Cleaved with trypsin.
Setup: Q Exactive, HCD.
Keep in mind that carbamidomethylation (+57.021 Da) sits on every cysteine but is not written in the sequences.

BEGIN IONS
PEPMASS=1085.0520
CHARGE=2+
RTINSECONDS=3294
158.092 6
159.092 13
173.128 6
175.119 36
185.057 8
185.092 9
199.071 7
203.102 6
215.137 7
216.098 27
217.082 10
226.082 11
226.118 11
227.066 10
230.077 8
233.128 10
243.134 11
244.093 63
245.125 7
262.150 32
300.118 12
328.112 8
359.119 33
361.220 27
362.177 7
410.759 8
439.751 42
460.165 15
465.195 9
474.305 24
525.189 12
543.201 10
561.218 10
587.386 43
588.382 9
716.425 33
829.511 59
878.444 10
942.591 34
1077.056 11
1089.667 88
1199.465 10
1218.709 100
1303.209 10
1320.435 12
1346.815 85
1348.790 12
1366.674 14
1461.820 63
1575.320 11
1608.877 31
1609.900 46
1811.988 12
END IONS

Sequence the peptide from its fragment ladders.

Precursor: m/z 1085.0520; charge: 2+; neutral mass: 2168.089 Da.

Beginning at water plus a proton (19.018), read the y ions from the C-terminus:
y1 175.119: +156.101 = R
y2 262.150: +87.031 = S
y3 361.220: +99.070 = V
y4 474.305: +113.085 = L/I
y5 587.386: +113.081 = L/I
y6 716.425: +129.039 = E
y7 829.511: +113.086 = L/I
y8 942.591: +113.080 = L/I
y9 1089.667: +147.076 = F
y10 1218.709: +129.042 = E
y11 1346.815: +128.106 = K
Last y ion to whole peptide (MH+): 822.28 = a gap that this step does not resolve

Stepping through the b ions from the N-terminus, beginning from a proton (1.007):
b2 244.093: +243.086 = tentatively D + Q, or E + N, or G + W, order unknown
b3 359.119: +115.026 = D
b4 460.165: +101.046 = T
b5 561.218: +101.053 = T

Across the two ladders, b 561.218 to the complement of y 1346.815: 262.07 = tentatively D + M(+15.99), or M + M, order unknown

These singly charged ions give only part of the sequence: (243.086 Da)DTT(262.07 Da)KEFLLELLVSR. Mass does not tell L from I, so L stands for either.

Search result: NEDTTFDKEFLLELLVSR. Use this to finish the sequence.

- NE: calculated 243.086, observed 243.086
- FD: calculated 262.095, observed 262.07
Calculated mass 2168.100 Da; observed 2168.089 Da.

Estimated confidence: firm, 99%
Fragment matches: {"y1-NH3": 158.092, "y1": 175.119, "int. TT-H2O": 185.092, "int. DT-H2O": 199.071, "int. TT": 203.102, "int. LE-CO": 215.137, "a2": 216.098, "int. DT": 217.082, "b2-H2O": 226.082, "b2-NH3": 227.066, "int. LE": 243.134, "b2": 244.093, "y2-NH3": 245.125, "y2": 262.150, "b3": 359.119, "y3": 361.220, "b4": 460.165, "int. DTTF": 465.195, "y4": 474.305, "b5-H2O": 543.201, "b5": 561.218, "y5": 587.386, "y6": 716.425, "y7": 829.511, "y8": 942.591, "y9": 1089.667, "y10": 1218.709, "y11": 1346.815, "y12": 1461.820, "y13": 1608.877}